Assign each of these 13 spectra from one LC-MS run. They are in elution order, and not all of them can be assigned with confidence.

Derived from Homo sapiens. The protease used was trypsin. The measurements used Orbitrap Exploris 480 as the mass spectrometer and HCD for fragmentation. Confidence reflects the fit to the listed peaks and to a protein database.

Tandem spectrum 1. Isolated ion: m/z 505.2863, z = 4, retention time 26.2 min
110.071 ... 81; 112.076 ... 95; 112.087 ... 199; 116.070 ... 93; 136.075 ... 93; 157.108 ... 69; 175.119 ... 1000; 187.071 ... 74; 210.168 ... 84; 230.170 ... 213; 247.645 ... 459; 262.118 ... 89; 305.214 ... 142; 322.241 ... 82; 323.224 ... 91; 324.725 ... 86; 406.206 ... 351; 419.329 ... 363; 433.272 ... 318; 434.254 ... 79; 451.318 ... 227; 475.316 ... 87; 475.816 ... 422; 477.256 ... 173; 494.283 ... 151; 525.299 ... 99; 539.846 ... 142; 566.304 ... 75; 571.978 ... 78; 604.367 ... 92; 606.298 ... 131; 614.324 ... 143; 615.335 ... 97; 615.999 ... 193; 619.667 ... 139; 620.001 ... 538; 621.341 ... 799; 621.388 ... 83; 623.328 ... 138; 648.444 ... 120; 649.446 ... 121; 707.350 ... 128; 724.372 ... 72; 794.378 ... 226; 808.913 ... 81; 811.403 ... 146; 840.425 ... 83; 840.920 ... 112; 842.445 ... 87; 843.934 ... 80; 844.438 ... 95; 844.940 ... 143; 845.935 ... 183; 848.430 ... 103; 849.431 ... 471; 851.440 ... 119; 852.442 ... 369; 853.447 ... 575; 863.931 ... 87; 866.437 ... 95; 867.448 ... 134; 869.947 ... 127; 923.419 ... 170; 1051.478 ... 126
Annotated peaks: nothing assigned
Assignment: unidentified

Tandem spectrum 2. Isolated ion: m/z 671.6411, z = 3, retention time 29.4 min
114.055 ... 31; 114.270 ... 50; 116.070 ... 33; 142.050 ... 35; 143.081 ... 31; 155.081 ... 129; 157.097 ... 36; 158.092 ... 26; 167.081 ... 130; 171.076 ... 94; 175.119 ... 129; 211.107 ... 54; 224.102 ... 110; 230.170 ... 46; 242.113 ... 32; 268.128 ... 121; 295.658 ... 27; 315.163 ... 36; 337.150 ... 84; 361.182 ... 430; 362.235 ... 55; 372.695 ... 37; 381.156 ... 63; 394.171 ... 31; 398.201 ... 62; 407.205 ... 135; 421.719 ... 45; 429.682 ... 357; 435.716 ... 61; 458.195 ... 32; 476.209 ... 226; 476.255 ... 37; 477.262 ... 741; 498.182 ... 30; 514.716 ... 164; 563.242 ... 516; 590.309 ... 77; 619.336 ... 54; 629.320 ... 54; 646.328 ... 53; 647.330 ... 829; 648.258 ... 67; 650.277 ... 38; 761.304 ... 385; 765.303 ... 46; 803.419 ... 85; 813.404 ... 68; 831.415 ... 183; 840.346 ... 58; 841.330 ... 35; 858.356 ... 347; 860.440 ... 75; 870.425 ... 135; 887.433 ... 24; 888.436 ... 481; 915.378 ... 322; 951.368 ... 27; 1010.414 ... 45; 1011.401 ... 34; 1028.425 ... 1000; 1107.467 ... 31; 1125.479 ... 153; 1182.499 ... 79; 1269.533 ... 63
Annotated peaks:
y(1) 175.119
y(3) 361.182
y(4) 476.209
y(6) 648.258
y(7) 761.304
y(7)^2 381.156
y(8) 858.356
y(8)^2 429.682
y(9) 915.378
y(9)^2 458.195
y(10) 1028.425
y(10)^2 514.716
y(11) 1125.479
y(11)^2 563.242
y(12) 1182.499
y(13) 1269.533
b(1) 362.235
b(2) 477.262
b(3) 590.309
b(4) 647.330
b(6) 831.415
b(7) 888.436
y(1)-17 158.092
y(8)-18 840.346
y(8)-17 841.330
y(10)-18 1010.414
y(10)-17 1011.401
y(11)-18 1107.467
b(4)-18 629.320
b(6)-18 813.404
b(7)-18 870.425
a(4) 619.336
a(6) 803.419
a(7) 860.440
internal P[Oxidation]G-28 143.081
internal GP 155.081
internal P[Oxidation]G 171.076
internal PP[Oxidation] 211.107
internal GPS-18 224.102
internal GPS 242.113
internal P[Oxidation]GP 268.128
internal PP[Oxidation]GDD 498.182
Assignment: [TMTpro]-GDP[Oxidation]GPSGPP[Oxidation]GPP[Oxidation]GDDGER - highly likely
Modified residues: a TMTpro tag on the N-terminus, oxidation on P3, oxidation on P9 and oxidation on P12
Monoisotopic mass: 2011.9044 Da
Precursor error: -1.4 ppm

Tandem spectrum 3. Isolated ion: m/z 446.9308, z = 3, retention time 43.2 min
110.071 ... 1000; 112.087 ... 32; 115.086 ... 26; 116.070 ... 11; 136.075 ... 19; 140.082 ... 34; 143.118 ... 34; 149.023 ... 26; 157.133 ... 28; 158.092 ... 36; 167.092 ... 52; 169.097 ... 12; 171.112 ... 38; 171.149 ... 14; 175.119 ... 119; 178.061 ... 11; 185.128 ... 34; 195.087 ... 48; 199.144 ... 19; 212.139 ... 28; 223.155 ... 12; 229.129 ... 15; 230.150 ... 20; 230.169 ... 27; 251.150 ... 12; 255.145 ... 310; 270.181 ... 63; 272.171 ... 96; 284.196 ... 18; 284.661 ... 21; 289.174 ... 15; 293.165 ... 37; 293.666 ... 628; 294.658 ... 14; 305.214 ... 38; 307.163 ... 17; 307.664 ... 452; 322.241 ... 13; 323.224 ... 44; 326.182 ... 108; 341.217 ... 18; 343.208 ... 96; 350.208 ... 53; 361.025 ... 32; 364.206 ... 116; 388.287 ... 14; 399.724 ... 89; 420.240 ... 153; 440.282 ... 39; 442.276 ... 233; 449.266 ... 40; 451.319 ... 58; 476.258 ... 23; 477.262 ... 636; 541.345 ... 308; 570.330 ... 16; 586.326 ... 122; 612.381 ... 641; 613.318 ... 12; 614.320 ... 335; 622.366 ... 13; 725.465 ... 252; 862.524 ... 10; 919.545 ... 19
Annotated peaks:
y(1) 175.119
y(2) 272.171
y(3) 343.208
y(4) 442.276
y(5) 541.345
y(6) 612.381
y(7) 725.465
y(8) 862.524
y(9) 919.545
b(1) 420.240
b(2) 477.262
b(3) 614.320
b(3)^2 307.664
b(4)^2 364.206
b(5)^2 399.724
y(1)-17 158.092
y(2)-17 255.145
y(3)-17 326.182
a(3) 586.326
internal AV-28 143.118
internal LA-28 157.133
internal GH-28 167.092
internal AP 169.097
internal AV 171.112
internal VV-28 171.149
internal LA 185.128
internal GH 195.087
internal VV 199.144
internal HL-28 223.155
internal HL 251.150
internal AVV 270.181
internal LAV 284.196
internal AVVA 341.217
Imm-H 110.071
Imm-R-17 112.087
cleaved tag 305.214
Assignment: [TMTpro]-N[Deamidated]GHLAVVAPR - almost certain
Modified residues: a TMTpro tag on the N-terminus and deamidation on N1
Monoisotopic mass: 1337.7740 Da
Precursor error: -2.6 ppm

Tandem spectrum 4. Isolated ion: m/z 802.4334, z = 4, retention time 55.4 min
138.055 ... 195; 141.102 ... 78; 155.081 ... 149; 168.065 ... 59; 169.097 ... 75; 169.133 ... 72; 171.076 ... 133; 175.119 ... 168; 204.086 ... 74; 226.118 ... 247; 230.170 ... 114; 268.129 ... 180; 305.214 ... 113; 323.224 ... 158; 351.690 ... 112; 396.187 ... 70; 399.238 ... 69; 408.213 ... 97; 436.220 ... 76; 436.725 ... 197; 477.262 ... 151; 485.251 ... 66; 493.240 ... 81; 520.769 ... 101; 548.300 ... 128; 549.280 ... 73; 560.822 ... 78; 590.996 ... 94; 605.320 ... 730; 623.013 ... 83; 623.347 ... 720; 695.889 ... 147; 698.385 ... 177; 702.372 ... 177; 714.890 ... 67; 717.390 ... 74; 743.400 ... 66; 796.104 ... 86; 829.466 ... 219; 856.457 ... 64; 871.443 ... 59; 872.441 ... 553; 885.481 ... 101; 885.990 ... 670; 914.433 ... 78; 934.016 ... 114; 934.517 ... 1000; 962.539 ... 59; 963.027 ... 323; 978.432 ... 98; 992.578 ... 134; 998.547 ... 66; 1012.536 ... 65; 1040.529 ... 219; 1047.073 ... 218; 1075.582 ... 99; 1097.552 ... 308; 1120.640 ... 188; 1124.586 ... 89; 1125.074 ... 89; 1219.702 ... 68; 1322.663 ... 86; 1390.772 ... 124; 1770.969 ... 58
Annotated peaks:
y(1) 175.119
y(19)^2 998.547
y(20)^2 1047.073
y(20)^3 698.385
y(21)^2 1075.582
y(21)^3 717.390
b(2) 477.262
b(3) 548.300
b(4) 605.320
cleaved tag 305.214
Assignment: [TMTpro]-GDAGAPGPQGPSGAPGPQGPTGVTGPK[TMTpro]GAR with an M+2 precursor - about even

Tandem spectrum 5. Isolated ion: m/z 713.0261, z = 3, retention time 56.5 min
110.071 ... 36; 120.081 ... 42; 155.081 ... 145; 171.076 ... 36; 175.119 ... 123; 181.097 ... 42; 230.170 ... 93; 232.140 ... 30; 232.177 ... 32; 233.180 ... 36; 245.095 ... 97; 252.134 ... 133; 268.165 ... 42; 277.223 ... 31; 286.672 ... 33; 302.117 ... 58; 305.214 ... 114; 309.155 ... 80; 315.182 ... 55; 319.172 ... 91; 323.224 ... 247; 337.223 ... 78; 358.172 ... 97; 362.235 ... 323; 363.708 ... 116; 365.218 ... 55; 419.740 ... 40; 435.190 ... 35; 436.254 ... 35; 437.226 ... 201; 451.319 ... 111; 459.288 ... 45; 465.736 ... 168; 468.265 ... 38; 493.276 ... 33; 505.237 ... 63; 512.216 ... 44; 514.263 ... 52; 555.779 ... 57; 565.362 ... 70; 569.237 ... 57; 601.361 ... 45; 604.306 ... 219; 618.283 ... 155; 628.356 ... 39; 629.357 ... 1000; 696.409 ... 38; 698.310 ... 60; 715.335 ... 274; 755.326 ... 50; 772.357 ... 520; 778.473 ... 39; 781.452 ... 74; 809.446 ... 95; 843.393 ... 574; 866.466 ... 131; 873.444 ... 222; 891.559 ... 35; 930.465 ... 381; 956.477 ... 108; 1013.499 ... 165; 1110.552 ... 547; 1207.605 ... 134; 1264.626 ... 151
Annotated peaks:
y(1) 175.119
y(2) 232.140
y(3) 319.172
y(5) 505.237
y(6) 618.283
y(7) 715.335
y(7)^2 358.172
y(8) 772.357
y(9) 843.393
y(10) 956.477
y(11) 1013.499
y(12) 1110.552
y(12)^2 555.779
y(13) 1207.605
y(13)^2 604.306
y(14) 1264.626
b(1) 362.235
b(2) 459.288
b(4) 629.357
b(6) 873.444
b(7) 930.465
y(7)-17 698.310
y(8)-17 755.326
b(6)-64 809.446
b(7)-64 866.466
a(4) 601.361
internal GP 155.081
internal P[Oxidation]G 171.076
internal PM[Oxidation] 245.095
internal GPP 252.134
internal PGL 268.165
internal GPM[Oxidation] 302.117
internal GPPG 309.155
internal PPGL 365.218
internal PPGLA 436.254
internal PPGLAG 493.276
internal PP[Oxidation]GPM[Oxidation] 512.216
internal PP[Oxidation]GPM[Oxidation]G 569.237
cleaved tag 305.214
Assignment: [TMTpro]-GPP[Oxidation]GPM[Oxidation]GPPGLAGPP[Oxidation]GESGR - more likely than not; [TMTpro]-GPP[Oxidation]GP[Oxidation]MGPPGLAGPP[Oxidation]GESGR - less likely
The peaks do not settle the modification site.

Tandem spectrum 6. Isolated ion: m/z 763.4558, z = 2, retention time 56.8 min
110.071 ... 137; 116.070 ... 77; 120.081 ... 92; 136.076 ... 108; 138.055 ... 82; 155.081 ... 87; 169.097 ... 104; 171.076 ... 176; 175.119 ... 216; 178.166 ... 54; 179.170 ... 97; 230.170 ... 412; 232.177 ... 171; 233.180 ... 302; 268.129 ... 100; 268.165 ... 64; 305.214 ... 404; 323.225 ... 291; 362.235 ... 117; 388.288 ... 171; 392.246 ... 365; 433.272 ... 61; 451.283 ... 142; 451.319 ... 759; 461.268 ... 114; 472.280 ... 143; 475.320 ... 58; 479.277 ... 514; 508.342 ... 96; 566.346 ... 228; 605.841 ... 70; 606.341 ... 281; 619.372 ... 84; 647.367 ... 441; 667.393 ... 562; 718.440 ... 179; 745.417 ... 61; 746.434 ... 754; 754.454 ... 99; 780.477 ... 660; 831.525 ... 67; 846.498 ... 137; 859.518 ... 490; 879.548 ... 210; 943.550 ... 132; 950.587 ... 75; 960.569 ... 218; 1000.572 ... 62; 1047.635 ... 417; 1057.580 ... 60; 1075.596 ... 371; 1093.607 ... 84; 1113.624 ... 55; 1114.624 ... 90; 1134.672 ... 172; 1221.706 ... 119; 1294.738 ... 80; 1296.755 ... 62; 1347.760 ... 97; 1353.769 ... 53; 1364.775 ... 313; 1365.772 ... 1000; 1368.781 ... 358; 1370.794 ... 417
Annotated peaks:
y(1) 451.319
y(2) 566.346
y(3) 667.393
y(4) 780.477
y(5) 879.548
y(6) 950.587
y(7) 1047.635
y(8) 1134.672
b(1) 392.246
b(2) 479.277
b(4) 647.367
b(5) 746.434
b(6) 859.518
b(7) 960.569
b(8) 1075.596
b(2)-18 461.268
b(8)-18 1057.580
a(2) 451.283
a(4) 619.372
a(5) 718.440
a(6) 831.525
precursor-18^2 754.454
internal PA 169.097
internal PAV 268.165
cleaved tag 305.214
Assignment: [TMTpro]-SSPAVITDK[TMTpro] - almost certain
Modified residues: a TMTpro tag on the N-terminus and a TMTpro tag on K9
Monoisotopic mass: 1524.9009 Da
Precursor error: -2.5 ppm

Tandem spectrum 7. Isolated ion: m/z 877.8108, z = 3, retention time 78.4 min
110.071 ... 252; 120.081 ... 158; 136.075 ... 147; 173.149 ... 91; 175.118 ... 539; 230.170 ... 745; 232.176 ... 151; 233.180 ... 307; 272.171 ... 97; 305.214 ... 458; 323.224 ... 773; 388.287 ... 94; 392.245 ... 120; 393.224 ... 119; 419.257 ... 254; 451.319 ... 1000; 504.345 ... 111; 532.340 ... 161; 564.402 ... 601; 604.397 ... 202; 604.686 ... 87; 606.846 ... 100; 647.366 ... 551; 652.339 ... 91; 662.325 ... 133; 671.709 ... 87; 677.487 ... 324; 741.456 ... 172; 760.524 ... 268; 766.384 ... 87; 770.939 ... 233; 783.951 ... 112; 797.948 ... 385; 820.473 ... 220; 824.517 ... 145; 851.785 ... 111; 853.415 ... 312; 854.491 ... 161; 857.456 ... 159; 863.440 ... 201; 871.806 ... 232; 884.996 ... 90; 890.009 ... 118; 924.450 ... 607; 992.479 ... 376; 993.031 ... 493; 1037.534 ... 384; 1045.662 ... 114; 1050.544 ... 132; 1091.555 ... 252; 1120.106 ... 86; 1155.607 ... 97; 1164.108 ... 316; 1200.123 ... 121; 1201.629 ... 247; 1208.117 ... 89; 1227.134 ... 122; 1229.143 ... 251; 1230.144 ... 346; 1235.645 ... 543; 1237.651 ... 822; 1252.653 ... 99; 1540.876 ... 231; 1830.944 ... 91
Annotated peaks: nothing assigned
Assignment: unidentified

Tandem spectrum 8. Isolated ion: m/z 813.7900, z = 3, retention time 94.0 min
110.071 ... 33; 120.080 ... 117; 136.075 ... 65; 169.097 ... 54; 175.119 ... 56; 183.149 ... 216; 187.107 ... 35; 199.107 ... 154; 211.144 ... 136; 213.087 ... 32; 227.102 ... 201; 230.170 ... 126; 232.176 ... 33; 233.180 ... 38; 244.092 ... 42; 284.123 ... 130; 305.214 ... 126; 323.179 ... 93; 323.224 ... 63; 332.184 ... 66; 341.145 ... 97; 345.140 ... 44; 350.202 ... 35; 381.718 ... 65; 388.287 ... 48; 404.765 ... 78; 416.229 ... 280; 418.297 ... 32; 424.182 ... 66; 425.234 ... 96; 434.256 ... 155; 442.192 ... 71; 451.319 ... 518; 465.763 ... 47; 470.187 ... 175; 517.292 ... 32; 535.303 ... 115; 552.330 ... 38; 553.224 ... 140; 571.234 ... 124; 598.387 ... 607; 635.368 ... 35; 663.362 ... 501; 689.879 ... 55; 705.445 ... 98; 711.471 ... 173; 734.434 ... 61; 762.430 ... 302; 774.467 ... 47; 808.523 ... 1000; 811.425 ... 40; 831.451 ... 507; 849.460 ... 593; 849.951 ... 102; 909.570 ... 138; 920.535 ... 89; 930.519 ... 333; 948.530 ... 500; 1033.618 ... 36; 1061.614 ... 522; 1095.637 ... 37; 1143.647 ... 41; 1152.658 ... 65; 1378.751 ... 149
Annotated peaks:
y(1) 451.319
y(2) 598.387
y(3) 711.471
y(4) 808.523
y(4)^2 404.765
y(5) 909.570
y(7) 1095.637
y(8) 1152.658
y(10) 1378.751
y(10)^2 689.879
b(1) 434.256
b(2) 535.303
b(3) 663.362
b(4) 762.430
b(5) 849.460
b(6) 948.530
b(7) 1061.614
b(2)-18 517.292
b(5)-18 831.451
b(6)-18 930.519
a(3) 635.368
a(4) 734.434
a(6) 920.535
a(7) 1033.618
internal VS-18 169.097
internal LP-28 183.149
internal VS 187.107
internal TP 199.107
internal LP 211.144
internal PE 227.102
internal EGG 244.092
internal PEG 284.123
internal PEGG 341.145
internal GGET 345.140
internal PEGGE 470.187
internal PEGGET 571.234
Imm-F 120.080
cleaved tag 305.214
Assignment: [TMTpro]-Q[Deamidated]TQVSVLPEGGETPLFK[TMTpro] - almost certain
Modified residues: a TMTpro tag on the N-terminus, deamidation on Q1 and a TMTpro tag on K17
Monoisotopic mass: 2438.3554 Da
Precursor error: -3.0 ppm

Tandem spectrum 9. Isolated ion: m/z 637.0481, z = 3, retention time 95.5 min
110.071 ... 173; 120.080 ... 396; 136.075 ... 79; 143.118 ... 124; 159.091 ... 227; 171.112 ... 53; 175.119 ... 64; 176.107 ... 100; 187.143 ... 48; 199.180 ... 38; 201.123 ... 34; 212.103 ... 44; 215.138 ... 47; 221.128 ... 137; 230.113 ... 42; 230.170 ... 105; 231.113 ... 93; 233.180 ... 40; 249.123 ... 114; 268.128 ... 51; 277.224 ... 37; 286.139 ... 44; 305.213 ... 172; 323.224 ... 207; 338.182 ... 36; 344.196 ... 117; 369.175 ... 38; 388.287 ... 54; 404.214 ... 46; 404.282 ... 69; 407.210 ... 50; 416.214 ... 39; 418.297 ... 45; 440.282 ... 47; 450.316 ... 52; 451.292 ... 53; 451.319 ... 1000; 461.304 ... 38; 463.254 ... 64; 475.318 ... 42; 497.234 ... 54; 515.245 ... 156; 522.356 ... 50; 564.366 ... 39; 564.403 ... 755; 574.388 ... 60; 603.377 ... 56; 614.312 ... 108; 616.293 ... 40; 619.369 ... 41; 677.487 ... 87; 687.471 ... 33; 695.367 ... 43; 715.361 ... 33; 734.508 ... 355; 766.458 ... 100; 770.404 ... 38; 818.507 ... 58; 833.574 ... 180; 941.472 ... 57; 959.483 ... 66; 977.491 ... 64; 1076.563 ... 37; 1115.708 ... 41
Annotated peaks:
y(1) 451.319
y(2) 564.403
y(3) 677.487
y(4) 734.508
y(5) 833.574
b(2) 249.123
b(4) 463.254
b(9) 977.491
b(10) 1076.563
b(2)-18 231.113
b(3)-18 344.196
b(9)-18 959.483
a(2) 221.128
internal GI-28 143.118
internal GI 171.112
internal TI-28 187.143
internal TQ-18 212.103
internal TI 215.138
internal TQ 230.113
internal TPS-18 268.128
internal TPS 286.139
internal PSTTQ 515.245
internal PSTTQV 614.312
Imm-F 120.080
cleaved tag 305.213
Assignment: FTITPSTTQVVGILK[TMTpro] - almost certain
Modified residues: a TMTpro tag on K15
Monoisotopic mass: 1908.1257 Da
Precursor error: -1.7 ppm

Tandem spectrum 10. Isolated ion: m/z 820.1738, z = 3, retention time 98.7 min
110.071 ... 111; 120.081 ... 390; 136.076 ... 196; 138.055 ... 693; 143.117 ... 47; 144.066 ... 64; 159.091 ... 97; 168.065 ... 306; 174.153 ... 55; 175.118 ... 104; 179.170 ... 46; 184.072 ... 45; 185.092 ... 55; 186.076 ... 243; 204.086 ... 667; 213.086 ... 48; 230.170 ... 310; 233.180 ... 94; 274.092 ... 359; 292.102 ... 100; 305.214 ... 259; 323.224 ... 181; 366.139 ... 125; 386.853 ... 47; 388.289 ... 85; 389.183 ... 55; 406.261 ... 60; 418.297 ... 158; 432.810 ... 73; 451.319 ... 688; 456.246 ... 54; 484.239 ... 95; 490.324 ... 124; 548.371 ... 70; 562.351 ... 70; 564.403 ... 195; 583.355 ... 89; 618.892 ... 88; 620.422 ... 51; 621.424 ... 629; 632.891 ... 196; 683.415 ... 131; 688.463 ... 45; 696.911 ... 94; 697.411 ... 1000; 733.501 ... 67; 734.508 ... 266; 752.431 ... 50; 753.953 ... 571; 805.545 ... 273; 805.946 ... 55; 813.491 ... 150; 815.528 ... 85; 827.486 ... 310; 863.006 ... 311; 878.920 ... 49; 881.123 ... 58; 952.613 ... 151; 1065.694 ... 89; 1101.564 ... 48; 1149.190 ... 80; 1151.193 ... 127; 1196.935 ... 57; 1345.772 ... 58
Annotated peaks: nothing assigned
Assignment: no peptide assigned

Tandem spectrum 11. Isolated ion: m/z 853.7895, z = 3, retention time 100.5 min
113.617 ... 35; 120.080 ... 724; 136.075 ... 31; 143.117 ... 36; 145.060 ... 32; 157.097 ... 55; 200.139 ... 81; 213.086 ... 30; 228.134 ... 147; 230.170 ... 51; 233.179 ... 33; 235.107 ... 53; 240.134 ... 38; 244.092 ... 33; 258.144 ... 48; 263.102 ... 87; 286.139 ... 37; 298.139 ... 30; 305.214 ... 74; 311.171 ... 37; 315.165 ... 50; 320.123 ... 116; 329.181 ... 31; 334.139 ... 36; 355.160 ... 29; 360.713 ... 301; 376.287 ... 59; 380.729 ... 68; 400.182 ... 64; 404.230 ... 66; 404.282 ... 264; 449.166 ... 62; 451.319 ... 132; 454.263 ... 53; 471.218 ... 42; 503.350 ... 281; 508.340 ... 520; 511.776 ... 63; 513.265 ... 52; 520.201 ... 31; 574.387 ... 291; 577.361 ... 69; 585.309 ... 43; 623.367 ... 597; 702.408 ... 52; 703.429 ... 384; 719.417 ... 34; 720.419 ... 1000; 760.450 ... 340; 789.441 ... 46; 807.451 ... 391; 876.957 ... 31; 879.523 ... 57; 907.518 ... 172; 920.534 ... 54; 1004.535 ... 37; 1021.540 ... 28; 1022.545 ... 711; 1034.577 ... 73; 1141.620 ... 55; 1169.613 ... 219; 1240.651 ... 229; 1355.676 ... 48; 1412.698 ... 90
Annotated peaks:
y(1) 451.319
y(2) 508.340
y(3) 623.367
y(4) 720.419
y(4)^2 360.713
y(5) 807.451
y(5)^2 404.230
y(6) 920.534
y(7) 1034.577
b(1) 404.282
b(2) 503.350
b(3) 574.387
b(4) 703.429
b(5) 760.450
b(6) 907.518
b(7) 1022.545
b(8) 1169.613
b(9) 1240.651
b(10) 1355.676
b(11) 1412.698
y(4)-18 702.408
y(5)-18 789.441
b(7)-18 1004.535
a(1) 376.287
a(6) 879.523
a(8) 1141.620
internal IN-28 200.139
internal PD 213.086
internal IN 228.134
internal FD-28 235.107
internal AN[Deamidated]G 244.092
internal FD 263.102
internal N[Deamidated]GI 286.139
internal NIS 315.165
internal GFD 320.123
internal EGF 334.139
internal N[Deamidated]GIN 400.182
internal EGFD 449.166
Imm-F 120.080
cleaved tag 305.214
Assignment: [TMTpro]-VVAEGFDFAN[Deamidated]GINISPDGK[TMTpro] - almost certain
Modified residues: a TMTpro tag on the N-terminus, deamidation on N10 and a TMTpro tag on K19
Monoisotopic mass: 2558.3514 Da
Precursor error: -1.8 ppm

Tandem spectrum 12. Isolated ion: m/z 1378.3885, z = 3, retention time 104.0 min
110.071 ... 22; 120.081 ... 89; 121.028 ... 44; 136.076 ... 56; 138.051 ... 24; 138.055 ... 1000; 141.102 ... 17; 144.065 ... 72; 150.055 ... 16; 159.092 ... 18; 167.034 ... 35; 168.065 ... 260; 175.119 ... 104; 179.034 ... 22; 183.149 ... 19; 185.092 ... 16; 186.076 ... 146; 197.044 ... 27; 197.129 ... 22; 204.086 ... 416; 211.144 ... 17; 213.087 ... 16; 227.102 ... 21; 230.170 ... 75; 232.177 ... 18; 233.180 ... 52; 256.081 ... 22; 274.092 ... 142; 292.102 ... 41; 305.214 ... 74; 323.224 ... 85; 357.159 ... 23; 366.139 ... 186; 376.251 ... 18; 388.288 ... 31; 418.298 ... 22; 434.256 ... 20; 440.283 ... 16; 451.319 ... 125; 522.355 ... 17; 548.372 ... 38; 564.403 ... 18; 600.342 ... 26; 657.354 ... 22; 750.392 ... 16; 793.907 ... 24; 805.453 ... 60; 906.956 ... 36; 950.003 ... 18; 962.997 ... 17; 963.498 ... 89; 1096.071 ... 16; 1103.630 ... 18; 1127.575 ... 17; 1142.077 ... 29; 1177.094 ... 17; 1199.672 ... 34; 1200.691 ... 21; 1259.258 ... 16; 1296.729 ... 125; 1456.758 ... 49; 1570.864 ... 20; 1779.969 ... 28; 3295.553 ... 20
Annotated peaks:
y(1) 175.119
y(7) 805.453
y(11) 1199.672
y(11)^2 600.342
y(12) 1296.729
y(13) 1456.758
y(16) 1779.969
b(6)^2 657.354
b(7)^2 750.392
b(8)^2 793.907
b(10)^2 906.956
b(11)^2 963.498
b(15)^2 1177.094
Imm-F 120.081
Imm-W 159.092
cleaved tag 305.214
Assignment: [TMTpro]-C[Carbamidomethyl]TEEGK[TMTpro]WSPELPVC[Carbamidomethyl]APIIC[Carbamidomethyl]PPPSIPTFATLR with an M+1 precursor - highly likely
Modified residues: a TMTpro tag on the N-terminus, carbamidomethylation on C1, a TMTpro tag on K6, carbamidomethylation on C14 and carbamidomethylation on C19
Monoisotopic mass: 4131.1492 Da

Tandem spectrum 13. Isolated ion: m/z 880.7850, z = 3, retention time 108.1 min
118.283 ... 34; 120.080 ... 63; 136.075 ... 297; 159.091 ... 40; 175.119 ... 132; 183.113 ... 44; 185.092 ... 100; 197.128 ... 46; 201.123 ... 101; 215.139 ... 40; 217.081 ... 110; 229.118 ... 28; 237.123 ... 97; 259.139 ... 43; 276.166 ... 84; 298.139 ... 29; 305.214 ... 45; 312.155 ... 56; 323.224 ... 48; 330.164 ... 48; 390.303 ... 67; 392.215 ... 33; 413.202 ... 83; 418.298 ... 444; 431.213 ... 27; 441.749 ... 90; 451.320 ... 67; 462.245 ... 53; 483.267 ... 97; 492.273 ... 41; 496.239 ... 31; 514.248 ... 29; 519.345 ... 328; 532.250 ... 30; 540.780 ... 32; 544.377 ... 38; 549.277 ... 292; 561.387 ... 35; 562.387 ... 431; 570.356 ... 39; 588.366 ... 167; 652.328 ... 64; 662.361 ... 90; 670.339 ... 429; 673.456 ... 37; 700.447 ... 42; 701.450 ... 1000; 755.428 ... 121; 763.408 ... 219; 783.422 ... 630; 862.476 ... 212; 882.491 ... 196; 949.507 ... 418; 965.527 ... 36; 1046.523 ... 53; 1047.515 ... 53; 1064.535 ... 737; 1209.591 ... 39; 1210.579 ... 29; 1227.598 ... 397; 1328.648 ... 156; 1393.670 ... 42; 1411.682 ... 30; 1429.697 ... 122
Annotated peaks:
y(1) 175.119
y(2) 276.166
y(3) 462.245
y(4) 549.277
y(5) 662.361
y(6) 763.408
y(7) 862.476
y(8) 949.507
y(9) 1064.535
y(10) 1227.598
y(11) 1328.648
y(12) 1429.697
b(1) 418.298
b(2) 519.345
b(3) 670.339
b(4) 783.422
b(5) 882.491
y(2)-17 259.139
y(4)-17 532.250
y(9)-18 1046.523
y(9)-17 1047.515
y(10)-18 1209.591
y(10)-17 1210.579
y(12)-18 1411.682
b(3)-18 652.328
b(6)-18 965.527
a(1) 390.303
a(4) 755.428
internal VT-18 183.113
internal LT-18 197.128
internal VT 201.123
internal LT 215.139
internal TD 217.081
internal DL 229.118
internal TDL-18 312.155
internal TDL 330.164
internal TDLT 431.213
Imm-Y 136.075
Imm-W 159.091
cleaved tag 305.214
Assignment: [TMTpro]-LTC[Trioxidation]LVTDLTTYDSVTISWTR - highly likely
Modified residues: a TMTpro tag on the N-terminus and trioxidation on C3
Monoisotopic mass: 2639.3325 Da
Precursor error: +0.3 ppm